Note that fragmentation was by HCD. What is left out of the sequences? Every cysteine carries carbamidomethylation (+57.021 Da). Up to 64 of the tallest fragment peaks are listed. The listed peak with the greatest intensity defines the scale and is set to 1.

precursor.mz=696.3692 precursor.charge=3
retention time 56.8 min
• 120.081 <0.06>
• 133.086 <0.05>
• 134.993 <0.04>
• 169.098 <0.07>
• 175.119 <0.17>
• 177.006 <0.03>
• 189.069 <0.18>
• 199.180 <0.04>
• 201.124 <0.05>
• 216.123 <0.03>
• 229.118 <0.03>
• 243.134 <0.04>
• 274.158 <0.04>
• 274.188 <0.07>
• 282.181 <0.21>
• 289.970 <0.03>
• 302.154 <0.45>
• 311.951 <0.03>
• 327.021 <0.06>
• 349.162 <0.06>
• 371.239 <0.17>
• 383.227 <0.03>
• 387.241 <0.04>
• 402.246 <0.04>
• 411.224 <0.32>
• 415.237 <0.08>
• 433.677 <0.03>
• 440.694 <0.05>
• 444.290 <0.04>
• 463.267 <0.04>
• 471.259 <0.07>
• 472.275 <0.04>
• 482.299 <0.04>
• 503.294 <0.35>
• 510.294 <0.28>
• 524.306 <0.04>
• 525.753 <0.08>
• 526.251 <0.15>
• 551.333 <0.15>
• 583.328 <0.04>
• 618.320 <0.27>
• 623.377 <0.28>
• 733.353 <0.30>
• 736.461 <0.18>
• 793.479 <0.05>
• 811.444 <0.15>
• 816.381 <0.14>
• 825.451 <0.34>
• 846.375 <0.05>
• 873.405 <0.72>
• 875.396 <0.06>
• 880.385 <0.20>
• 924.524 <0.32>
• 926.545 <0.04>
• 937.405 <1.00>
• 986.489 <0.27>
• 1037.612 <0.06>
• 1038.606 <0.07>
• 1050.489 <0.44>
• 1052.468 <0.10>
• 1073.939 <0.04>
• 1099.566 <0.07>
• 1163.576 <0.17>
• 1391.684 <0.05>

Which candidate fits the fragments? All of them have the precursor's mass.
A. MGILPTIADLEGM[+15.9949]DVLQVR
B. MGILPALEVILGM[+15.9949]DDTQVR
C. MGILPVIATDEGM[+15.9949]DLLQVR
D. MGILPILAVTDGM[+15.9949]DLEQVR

The peptide is MGILPALEVILGM[+15.9949]DDTQVR (B). Ion types: b and y; matched: 6 for A, 20 for B, 6 for C and 6 for D.

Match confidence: 0.99
Labelled peaks:
169.098,int. PA
175.119,y1
189.069,b2
201.124,int. EV-CO
229.118,int. EV
243.134,int. LE
274.158,a3
274.188,y2
282.181,int. LPA
302.154,b3
387.241,a4
402.246,y3
411.224,int. PALE
415.237,b4
440.694,y7++
503.294,y4
510.294,int. PALEV
525.753,y9++
583.328,b6
618.320,y5
623.377,int. PALEVI
733.353,y6
816.381,y7-CH4SO
825.451,b8
873.405,y8-CH4SO
880.385,y7
924.524,b9
937.405,y8
986.489,y9-CH4SO
1037.612,b10
1038.606,b10 isotope
1050.489,y9
1163.576,y10
1391.684,y12